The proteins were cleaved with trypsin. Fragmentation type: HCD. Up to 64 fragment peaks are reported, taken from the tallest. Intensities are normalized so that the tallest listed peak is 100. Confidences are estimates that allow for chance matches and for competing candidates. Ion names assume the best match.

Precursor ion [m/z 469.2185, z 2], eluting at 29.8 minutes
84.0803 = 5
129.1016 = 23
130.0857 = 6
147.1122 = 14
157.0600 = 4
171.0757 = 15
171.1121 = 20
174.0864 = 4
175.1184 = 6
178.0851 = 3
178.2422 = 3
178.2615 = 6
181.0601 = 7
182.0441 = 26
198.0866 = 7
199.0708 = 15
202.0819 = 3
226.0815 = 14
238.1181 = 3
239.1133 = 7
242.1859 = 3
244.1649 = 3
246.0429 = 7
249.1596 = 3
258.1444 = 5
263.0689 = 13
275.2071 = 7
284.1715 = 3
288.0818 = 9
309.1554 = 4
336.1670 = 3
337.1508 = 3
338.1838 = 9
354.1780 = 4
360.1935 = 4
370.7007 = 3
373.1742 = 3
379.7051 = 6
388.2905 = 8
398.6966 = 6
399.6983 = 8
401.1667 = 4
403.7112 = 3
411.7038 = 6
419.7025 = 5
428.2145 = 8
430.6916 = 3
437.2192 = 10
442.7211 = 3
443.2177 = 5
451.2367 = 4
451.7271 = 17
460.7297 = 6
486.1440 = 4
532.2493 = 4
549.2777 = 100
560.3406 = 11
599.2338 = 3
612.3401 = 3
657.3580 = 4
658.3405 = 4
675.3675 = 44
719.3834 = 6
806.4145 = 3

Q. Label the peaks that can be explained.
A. y6 at 675.3675 | y1-H2O at 129.1016 | b2-CH4SO at 199.0708 | y1 at 147.1122 | b2 at 263.0689 | y5 at 560.3406 | parent-CH4SO^2 at 437.2192 | y6^2 at 338.1838 | internal N(deam)GD at 288.0818 | y3 at 388.2905 | y2 at 275.2071 | y7-CH4SO^2 at 379.7051 | y7^2 at 411.7038 | y1-NH3 at 130.0857 | K-NH3 immonium at 84.0803 | internal N(deam)GDL at 401.1667 | y6-H2O at 657.3580 | b5-CH4SO at 486.1440 | y6-NH3 at 658.3405

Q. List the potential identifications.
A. DM(ox)N(deam)GDLKK
Conf.: secure, 99%
Close rivals: none found

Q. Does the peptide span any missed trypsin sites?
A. Count: 1. Location: after K7.

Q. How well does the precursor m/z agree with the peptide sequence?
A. Calculated m/z 469.2184 implies an error of +0.2 ppm.

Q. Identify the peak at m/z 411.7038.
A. That peak, m/z 411.7038, is y7^2: the last 7 residues (MNGDLKK), charge 2+.

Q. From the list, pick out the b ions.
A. b2.